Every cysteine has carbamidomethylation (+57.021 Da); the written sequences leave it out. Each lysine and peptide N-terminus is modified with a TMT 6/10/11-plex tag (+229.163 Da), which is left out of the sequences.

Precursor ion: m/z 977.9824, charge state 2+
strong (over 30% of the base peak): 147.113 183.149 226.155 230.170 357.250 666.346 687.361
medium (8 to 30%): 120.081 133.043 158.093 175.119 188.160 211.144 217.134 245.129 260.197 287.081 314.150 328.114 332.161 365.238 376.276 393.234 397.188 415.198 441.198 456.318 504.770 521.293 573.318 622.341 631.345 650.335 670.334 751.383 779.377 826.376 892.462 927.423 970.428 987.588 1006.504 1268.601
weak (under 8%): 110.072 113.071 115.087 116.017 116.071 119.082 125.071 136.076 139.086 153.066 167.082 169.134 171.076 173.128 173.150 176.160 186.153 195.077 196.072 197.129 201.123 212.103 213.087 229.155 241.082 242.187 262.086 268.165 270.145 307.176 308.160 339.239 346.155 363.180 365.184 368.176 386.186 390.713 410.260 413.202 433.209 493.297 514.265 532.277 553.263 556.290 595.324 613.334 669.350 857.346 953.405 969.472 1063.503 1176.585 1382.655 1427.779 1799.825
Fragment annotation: imm F 120.081; imm Y 136.076; y1-17 158.093; y1 175.119; whole tag 230.170; internal PLG 268.165; y3-17 346.155; y3 363.180; a1 365.238; b1 393.234; a2 493.297; b2 521.293; y5-17 556.290; y5 573.318; a3 622.341; b3 650.335; y6-17 670.334; y6 687.361; a4 751.383; b4 779.377; b5 892.462; precursor-17^2 969.472; b6 1006.504; y9 1063.503; y10 1176.585; b8 1268.601; b9 1382.655
Suggested sequence: YQEELNFDNPLGMR, probability 99%
Chemical formula: C83[13C]4H132N21[15N]O27S
Precursor error: +2.3 ppm
Intensity explained: 35%
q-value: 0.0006
Observed mass: 1953.950 Da

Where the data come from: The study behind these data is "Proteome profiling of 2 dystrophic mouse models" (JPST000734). The sample is from Mus musculus. The sample: strain: C57BL/6 background; material: tibialis anterior muscle; health: mixed: healthy and Duchenne muscular dystrophy models; multiplexed genotypes: wild type, mdx, mdx52 (3 mice each); fraction: IEF fraction 23. The digestion used trypsin. Measured on Q Exactive (HCD).